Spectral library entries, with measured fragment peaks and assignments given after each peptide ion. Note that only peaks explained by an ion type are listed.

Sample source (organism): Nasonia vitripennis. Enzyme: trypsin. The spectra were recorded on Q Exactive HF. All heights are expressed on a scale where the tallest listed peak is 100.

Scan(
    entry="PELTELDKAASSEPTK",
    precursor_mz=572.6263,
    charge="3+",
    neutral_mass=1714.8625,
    peakList={129.102: (100, "y1-H2O"), 130.086: (22, "y1-NH3"), 147.112: (37, "y1"), 199.107: (29, "a2"), 212.103: (5, "int. AAS-H2O"), 227.102: (32, "b2"), 229.118: (10, "y4-NH3(2+)"), 230.112: (20, "int. AAS"), 248.159: (4, "y2"), 340.186: (5, "b3"), 345.211: (24, "y3"), 459.747: (4, "y9(2+)"), 474.250: (13, "y4"), 561.291: (10, "y5"), 564.795: (4, "y11-H2O(2+)"), 648.321: (17, "y6"), 688.848: (17, "y13(2+)"), 719.357: (23, "y7"), 745.385: (26, "y14(2+)"), 790.389: (32, "y8"), 798.388: (16, "b7"), 800.904: (4, "y15-H2O(2+)"), 809.911: (14, "y15(2+)"), 1033.507: (6, "y10")}
)
P(correct): 99%

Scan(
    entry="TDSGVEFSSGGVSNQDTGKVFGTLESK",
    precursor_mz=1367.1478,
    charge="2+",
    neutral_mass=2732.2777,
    peakList={234.144: (29, "y2"), 244.128: (8, "int. SGV"), 343.123: (13, "b4-H2O"), 345.176: (21, "y3-H2O"), 361.134: (13, "b4"), 363.186: (22, "y3"), 373.170: (10, "int. SGVE"), 432.207: (19, "a5"), 442.194: (13, "b5-H2O"), 460.203: (23, "b5"), 476.270: (27, "y4"), 561.253: (6, "a6"), 571.233: (20, "b6-H2O"), 577.317: (19, "y5"), 589.245: (28, "b6"), 634.340: (73, "y6"), 708.321: (8, "a7"), 718.302: (18, "b7-H2O"), 736.312: (26, "b7"), 781.408: (100, "y7"), 805.332: (9, "b8-H2O"), 823.343: (13, "b8"), 880.476: (49, "y8"), 892.366: (8, "b9-H2O"), 910.378: (7, "b9"), 955.974: (9, "y19(2+)"), 999.486: (16, "y20(2+)"), 1006.405: (8, "b11-H2O"), 1008.578: (10, "y9"), 1024.425: (12, "b11"), 1065.593: (29, "y10"), 1073.025: (32, "y21(2+)"), 1095.493: (7, "a12"), 1105.473: (12, "b12-H2O"), 1123.487: (21, "b12"), 1128.543: (7, "y22-H2O(2+)"), 1129.041: (13, "y22-NH3(2+)"), 1129.520: (8, "b23(2+)"), 1137.547: (25, "y22(2+)"), 1166.639: (74, "y11"), 1187.075: (8, "y23(2+)"), 1215.596: (11, "y24(2+)"), 1250.108: (6, "y25-H2O(2+)"), 1259.100: (55, "y25(2+)"), 1281.664: (30, "y12"), 1358.135: (49, "precursor-H2O(2+)"), 1392.700: (10, "y13-NH3"), 1409.722: (16, "y13"), 1452.611: (7, "b15"), 1523.766: (24, "y14"), 1567.647: (14, "b16"), 1592.783: (9, "y15-H2O"), 1593.785: (10, "y15-NH3"), 1610.800: (77, "y15"), 1709.868: (11, "y16"), 1766.898: (22, "y17"), 1806.884: (6, "y18-NH3"), 1823.920: (38, "y18"), 1910.953: (38, "y19"), 1934.885: (6, "b20-H2O"), 1935.865: (9, "b20-NH3"), 1952.887: (27, "b20"), 1979.962: (6, "y20-H2O"), 1980.949: (10, "y20-NH3"), 1997.981: (46, "y20"), 2099.946: (14, "b21"), 2145.041: (19, "y21"), 2258.037: (7, "b23")}
)
P(correct): 99%

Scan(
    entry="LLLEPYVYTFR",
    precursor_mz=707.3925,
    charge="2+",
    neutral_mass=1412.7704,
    peakList={102.055: (4, "imm(E)"), 120.081: (27, "imm(F)"), 136.076: (33, "imm(Y)"), 158.092: (3, "y1-NH3"), 175.119: (24, "y1"), 199.180: (50, "a2"), 215.139: (11, "int. LE-CO"), 227.175: (67, "b2"), 233.128: (5, "int. PY-CO"), 243.133: (19, "int. LE"), 261.124: (8, "int. PY"), 322.187: (2, "y2"), 340.259: (13, "b3"), 356.219: (6, "int. LLE"), 360.191: (3, "int. PYV"), 423.237: (7, "y3"), 441.308: (2, "a4"), 469.305: (3, "b4"), 473.242: (14, "y7(2+)"), 511.256: (1, "int. VYTF"), 586.299: (11, "y4"), 685.367: (9, "y5"), 848.431: (8, "y6"), 928.459: (3, "y7-NH3"), 945.483: (100, "y7"), 1056.514: (3, "y8-H2O"), 1074.526: (23, "y8"), 1187.611: (26, "y9")}
)
P(correct): 99%

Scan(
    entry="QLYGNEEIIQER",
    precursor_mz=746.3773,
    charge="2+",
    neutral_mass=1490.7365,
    peakList={136.076: (100, "imm(Y)"), 175.119: (60, "y1"), 214.154: (54, "a2"), 224.139: (16, "b2-H2O"), 242.150: (27, "b2"), 432.226: (29, "y3"), 545.308: (23, "y4"), 658.384: (16, "y5"), 737.372: (52, "precursor-H2O(2+)"), 787.428: (24, "y6"), 916.472: (17, "y7"), 1060.525: (15, "b9"), 1087.534: (37, "y9"), 1250.601: (49, "y10")}
)
P(correct): 99%